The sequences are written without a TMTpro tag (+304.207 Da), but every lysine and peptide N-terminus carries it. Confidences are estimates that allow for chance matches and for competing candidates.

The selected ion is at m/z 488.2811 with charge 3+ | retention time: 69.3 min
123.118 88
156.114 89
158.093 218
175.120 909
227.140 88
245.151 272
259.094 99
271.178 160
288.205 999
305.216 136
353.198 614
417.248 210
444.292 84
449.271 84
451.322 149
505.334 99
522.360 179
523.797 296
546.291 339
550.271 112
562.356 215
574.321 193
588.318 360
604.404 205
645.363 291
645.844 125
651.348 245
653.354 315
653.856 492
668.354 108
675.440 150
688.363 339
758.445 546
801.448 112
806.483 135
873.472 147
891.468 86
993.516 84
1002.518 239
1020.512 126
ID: REDLVEEIR
Confidence: 0.99
Modified residues: only the fixed ones
Cleavages seen: 8 of 8
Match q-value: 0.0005
Precursor neutral mass: 1461.821 Da
Stretches of unproven order: none
Fragment assignments: 288.205 y(2)+ | 175.120 y(1)+ | 353.198 b(3)++ | 758.445 y(6)+ | 588.318 b(7)++ | 688.363 b(3)-NH3+ | 546.291 y(4)+ | 523.797 b(6)++ | 645.363 y(5)+ | 1002.518 y(8)+ | 158.093 y(1)-NH3+ | 417.248 y(3)+ | 271.178 y(2)-NH3+ | 873.472 y(7)+ | 305.216 intact tag | 801.448 b(4)-NH3+ | 259.094 int(EE)

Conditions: The specimen is from Mus musculus. Sample conditions: run type: fraction series; material: hippocampus; fraction: 15. The proteins underwent trypsin digestion. Setup: Orbitrap Exploris 480, HCD.